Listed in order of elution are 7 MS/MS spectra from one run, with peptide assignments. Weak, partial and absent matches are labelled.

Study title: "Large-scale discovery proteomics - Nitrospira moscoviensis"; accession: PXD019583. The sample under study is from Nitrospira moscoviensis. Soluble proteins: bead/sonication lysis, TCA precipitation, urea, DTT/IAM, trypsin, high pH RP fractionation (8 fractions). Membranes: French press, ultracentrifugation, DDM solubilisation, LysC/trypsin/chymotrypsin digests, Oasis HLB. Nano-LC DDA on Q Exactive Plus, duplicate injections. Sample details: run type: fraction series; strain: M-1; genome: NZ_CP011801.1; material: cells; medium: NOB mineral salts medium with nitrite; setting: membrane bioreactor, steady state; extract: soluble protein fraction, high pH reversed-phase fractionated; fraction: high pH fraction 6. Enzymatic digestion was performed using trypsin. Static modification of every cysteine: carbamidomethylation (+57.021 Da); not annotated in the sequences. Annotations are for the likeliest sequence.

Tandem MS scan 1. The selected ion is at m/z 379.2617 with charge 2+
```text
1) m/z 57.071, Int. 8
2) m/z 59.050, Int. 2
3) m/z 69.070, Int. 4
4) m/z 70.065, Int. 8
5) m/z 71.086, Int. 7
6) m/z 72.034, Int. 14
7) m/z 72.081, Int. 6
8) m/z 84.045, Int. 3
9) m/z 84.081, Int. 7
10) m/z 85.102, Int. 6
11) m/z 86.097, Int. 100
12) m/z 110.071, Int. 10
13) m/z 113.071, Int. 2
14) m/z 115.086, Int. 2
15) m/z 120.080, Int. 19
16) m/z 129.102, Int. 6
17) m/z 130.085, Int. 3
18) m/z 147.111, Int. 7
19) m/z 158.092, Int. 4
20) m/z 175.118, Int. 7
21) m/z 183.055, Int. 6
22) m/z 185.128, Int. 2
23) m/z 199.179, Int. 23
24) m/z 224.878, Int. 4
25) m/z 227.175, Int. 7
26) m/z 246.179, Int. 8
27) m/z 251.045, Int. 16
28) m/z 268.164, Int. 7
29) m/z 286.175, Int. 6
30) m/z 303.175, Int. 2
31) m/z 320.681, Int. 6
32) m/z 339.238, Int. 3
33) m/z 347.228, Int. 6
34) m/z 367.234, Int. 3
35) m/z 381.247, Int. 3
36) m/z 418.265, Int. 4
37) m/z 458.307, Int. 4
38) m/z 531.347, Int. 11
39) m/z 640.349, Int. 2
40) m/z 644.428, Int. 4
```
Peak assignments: y1 +K at 147.111, y2 +V at 246.179, y3 +T at 347.228, y4 +A at 418.265, y5 +L at 531.347, y6 +L at 644.428, b2 +IL at 227.175, y1-18 at 129.102, y1-17 at 130.085, a2 at 199.179, LA internal at 185.128, LAT-18 internal at 268.164, LAT internal at 286.175, Imm-V at 72.081, Imm-K-17 at 84.081, Imm-L/I at 86.097
Match: ILLATVK
Confidence: probable, 95%
Other possibilities: nothing close
Monoisotopic mass: 756.5109 Da; Precursor mass error: -2.7 ppm

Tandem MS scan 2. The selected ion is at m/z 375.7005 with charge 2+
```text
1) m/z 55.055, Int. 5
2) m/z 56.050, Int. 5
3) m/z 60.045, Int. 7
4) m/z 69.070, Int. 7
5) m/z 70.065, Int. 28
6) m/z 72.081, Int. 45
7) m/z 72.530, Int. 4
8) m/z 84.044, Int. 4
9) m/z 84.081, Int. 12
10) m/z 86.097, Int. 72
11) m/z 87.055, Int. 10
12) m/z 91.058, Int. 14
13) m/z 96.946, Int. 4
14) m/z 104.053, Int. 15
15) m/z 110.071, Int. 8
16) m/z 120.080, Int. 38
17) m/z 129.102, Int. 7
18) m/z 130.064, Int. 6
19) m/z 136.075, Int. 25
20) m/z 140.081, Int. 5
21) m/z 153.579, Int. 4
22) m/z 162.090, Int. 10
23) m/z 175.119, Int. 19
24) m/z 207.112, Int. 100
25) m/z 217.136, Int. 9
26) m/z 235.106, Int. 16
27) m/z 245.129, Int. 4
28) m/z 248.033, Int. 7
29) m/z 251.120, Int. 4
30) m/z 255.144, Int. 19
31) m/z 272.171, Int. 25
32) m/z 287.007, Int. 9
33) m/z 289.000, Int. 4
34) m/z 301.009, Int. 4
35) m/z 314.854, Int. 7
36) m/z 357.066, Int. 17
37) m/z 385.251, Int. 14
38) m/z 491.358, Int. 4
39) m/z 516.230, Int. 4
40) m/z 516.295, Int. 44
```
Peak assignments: none made
Match: no reliable match

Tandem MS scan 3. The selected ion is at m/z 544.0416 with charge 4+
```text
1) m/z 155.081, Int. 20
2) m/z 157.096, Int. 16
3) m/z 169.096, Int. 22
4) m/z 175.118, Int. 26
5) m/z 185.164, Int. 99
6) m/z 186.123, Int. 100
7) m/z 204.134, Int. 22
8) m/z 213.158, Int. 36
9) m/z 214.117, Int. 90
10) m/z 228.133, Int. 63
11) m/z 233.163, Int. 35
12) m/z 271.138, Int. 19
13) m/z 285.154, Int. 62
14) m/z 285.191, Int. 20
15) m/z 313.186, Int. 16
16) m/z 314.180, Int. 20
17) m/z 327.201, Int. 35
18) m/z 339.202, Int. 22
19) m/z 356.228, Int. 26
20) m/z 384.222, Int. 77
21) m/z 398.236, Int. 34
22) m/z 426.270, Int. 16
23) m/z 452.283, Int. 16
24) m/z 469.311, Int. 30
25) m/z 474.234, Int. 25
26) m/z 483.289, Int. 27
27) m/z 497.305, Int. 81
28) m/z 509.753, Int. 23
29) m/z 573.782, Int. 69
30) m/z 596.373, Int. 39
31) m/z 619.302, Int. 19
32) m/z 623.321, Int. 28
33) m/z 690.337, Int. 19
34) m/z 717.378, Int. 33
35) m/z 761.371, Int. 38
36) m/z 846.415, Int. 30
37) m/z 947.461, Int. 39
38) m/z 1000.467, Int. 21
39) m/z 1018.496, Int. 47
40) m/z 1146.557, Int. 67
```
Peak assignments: none made
Match: none found

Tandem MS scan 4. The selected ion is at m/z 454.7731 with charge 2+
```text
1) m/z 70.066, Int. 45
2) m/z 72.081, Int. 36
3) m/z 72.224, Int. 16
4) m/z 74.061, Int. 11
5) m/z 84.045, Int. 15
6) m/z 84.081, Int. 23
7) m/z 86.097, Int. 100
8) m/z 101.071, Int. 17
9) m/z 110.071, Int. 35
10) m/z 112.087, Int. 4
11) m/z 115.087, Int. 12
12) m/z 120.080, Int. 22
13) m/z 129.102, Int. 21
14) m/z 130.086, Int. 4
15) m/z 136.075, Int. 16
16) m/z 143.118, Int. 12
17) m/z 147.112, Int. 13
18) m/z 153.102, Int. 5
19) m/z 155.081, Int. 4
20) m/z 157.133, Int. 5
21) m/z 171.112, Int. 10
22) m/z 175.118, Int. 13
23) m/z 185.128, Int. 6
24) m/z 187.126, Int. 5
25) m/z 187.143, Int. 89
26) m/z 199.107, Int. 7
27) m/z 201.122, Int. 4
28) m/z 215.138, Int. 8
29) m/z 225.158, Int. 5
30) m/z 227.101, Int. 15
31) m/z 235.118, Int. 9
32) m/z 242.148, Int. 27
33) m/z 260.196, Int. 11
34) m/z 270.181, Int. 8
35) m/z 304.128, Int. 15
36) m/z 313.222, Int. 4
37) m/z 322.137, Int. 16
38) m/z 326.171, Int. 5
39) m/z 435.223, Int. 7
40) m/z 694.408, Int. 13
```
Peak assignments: y1 +K at 147.112, y2 +L at 260.196, y6 at 694.408, b2 +TI at 215.138, y1-18 at 129.102, y1-17 at 130.086, a1 at 74.061, a2 at 187.143, SSF-18 internal at 304.128, SSF internal at 322.137, ISSF internal at 435.223, Imm-K-17 at 84.081, Imm-L/I at 86.097, Imm-F at 120.080
Match: TISSFILK
Confidence: unlikely, 35%
Other possibilities: something unlisted, likely, 65%

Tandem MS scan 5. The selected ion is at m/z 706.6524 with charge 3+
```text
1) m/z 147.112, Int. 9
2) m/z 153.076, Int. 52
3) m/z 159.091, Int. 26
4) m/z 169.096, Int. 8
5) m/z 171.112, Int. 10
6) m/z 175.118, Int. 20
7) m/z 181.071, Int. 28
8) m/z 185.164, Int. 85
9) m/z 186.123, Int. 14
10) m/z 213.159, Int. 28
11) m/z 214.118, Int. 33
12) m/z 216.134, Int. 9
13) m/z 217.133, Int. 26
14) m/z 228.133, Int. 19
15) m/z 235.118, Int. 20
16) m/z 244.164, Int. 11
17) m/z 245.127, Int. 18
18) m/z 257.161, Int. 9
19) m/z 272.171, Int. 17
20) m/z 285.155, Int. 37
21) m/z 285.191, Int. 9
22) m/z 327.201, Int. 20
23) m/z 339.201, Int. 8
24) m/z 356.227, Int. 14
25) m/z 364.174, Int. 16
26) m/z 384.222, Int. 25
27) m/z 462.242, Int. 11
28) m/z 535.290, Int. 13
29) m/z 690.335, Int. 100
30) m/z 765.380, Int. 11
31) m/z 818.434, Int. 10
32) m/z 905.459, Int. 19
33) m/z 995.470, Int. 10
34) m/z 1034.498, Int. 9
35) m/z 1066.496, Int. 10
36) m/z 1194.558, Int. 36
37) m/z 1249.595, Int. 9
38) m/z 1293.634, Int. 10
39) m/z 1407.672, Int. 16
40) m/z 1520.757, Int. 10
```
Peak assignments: none made
Match: unidentified
Several fragments fit a peptide of similar m/z: IVGGVAVINVGAATETEMKEK (3+), giving y1 at 147.112, b2 at 213.159, b4 at 327.201, y4 at 535.290, y6 at 765.380, y8 at 995.470, y12 at 1293.634, y13 at 1407.672, y14 at 1520.757

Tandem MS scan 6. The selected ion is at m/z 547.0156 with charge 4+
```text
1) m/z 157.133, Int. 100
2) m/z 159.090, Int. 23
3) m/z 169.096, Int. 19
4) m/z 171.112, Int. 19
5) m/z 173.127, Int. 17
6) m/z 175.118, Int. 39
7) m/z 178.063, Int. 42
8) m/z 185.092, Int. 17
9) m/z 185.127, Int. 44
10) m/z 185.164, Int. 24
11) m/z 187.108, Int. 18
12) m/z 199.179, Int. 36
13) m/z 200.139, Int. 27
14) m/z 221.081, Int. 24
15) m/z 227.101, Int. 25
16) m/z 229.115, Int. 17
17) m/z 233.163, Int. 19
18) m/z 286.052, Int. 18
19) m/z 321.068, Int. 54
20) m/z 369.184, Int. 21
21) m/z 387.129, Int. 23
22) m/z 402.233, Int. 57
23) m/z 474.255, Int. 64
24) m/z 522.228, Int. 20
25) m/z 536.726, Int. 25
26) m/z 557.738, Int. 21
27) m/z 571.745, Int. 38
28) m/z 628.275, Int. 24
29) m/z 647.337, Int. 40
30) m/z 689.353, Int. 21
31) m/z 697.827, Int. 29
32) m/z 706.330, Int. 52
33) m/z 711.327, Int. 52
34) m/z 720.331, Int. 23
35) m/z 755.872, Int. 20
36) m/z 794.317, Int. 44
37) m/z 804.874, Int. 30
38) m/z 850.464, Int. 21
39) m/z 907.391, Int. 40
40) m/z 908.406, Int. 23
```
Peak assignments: none made
Match: unassigned

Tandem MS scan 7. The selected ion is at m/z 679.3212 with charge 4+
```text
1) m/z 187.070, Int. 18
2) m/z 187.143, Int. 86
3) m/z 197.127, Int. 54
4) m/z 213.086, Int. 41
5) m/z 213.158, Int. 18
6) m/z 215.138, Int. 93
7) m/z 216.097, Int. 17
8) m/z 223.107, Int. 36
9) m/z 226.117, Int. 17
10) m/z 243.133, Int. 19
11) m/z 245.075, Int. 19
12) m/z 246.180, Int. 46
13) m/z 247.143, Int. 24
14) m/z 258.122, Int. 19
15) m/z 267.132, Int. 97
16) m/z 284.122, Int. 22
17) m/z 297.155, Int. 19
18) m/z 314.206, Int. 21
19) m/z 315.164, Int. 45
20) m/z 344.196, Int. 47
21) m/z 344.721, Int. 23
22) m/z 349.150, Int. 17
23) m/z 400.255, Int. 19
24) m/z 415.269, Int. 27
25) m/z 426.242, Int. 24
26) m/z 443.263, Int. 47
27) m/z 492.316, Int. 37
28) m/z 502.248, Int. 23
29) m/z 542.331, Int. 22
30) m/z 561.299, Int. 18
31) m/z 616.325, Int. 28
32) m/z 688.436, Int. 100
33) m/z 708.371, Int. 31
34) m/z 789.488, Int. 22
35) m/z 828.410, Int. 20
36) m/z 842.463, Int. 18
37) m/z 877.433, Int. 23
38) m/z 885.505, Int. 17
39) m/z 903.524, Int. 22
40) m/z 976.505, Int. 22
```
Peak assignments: none made
Match: none found